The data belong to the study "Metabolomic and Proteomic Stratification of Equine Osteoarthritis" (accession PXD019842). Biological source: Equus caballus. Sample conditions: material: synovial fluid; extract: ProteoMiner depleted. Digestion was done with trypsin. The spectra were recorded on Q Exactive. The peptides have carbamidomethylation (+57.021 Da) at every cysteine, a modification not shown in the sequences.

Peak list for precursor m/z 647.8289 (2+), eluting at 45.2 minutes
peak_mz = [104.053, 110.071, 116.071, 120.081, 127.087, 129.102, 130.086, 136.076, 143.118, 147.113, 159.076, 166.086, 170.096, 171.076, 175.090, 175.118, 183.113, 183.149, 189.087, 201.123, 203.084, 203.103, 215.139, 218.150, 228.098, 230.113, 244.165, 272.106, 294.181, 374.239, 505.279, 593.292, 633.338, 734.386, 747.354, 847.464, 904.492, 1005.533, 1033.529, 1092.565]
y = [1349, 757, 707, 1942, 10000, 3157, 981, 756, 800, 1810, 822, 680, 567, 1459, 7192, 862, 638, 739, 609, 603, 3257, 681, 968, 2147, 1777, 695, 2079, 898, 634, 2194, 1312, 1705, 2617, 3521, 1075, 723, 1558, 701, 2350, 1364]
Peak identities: y1 +K 147.113, y2 +A 218.150, y4 +GV 374.239, y5 +M 505.279, y7 +GA 633.338, y8 +T 734.386, y9 +L 847.464, y10 +G 904.492, y11 +T 1005.533, y12 +S 1092.565, b2 +AM 203.084, y1-H2O 129.102, y1-NH3 130.086, y2-NH3 201.123, b3-H2O 272.106, a2 175.090, internal-TG 159.076, internal-ST-H2O 171.076, internal-ST 189.087, internal-LT 215.139, internal-TGA 230.113, imm(M) 104.053
What it could be:
* AMSTGLTGAMGVAK - secure, 99%
Modifications: none | Monoisotopic mass: 1293.6421 Da | Matched intensity: 58% | Backbone bonds with an ion: 10 of 13 | Protein: Perilipin-4 (PLIN4, A0A3Q2LFC7) | Protein's organism: Equus caballus | Neutral mass: 1293.643 Da | Specificity: one end was not made by the enzyme